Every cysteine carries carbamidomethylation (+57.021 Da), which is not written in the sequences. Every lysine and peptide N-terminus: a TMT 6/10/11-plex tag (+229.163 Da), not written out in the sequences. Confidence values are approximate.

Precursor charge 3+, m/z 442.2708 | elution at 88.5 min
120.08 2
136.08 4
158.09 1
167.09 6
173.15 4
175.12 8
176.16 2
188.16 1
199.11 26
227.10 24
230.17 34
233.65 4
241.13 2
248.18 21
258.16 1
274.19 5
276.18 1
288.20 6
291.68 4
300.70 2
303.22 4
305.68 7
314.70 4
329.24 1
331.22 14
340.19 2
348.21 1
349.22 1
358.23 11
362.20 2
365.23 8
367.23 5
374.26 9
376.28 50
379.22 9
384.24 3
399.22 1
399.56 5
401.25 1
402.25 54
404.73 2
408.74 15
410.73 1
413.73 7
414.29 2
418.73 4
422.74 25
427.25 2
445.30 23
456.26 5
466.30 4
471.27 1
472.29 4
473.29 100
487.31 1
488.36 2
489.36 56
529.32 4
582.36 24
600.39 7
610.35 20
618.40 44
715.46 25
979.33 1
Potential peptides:
  TAAHPELK	confident, 99%
Chemical formula: C54[13C]8H103N13[15N]2O16
Calculated mass: 1323.7916 Da
Precursor mass error: -0.8 ppm
Matched intensity: 74%
Backbone bonds with an ion: 7 of 7
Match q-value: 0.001
Precursor neutral mass: 1323.791 Da
Peptide ends: one end was not made by the enzyme
Ions assigned:
376.28  y1
489.36  y2
618.40  y3
715.46  y4
358.23  y4²⁺
331.22  b1
402.25  b2
473.29  b3
610.35  b4
305.68  b4²⁺
418.73  b6²⁺
600.39  y3-H2O
349.22  y4-H2O²⁺
384.24  b2-H2O
303.22  a1
374.26  a2
445.30  a3
582.36  a4
199.11  int. PE-CO
227.10  int. PE
340.19  int. PEL
230.17  whole tag

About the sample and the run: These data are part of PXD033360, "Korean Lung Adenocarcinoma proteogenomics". The sample analysed here came from Homo sapiens. Sample conditions: material: lung tissue; clinical group: never-smoker lung adenocarcinoma without EGFR or ALK alteration; extract: tryptic peptides, high-pH reversed-phase fraction, global proteome; fraction: 16. The enzyme used for digestion was trypsin. The instrument was Q Exactive, and the fragmentation method was HCD.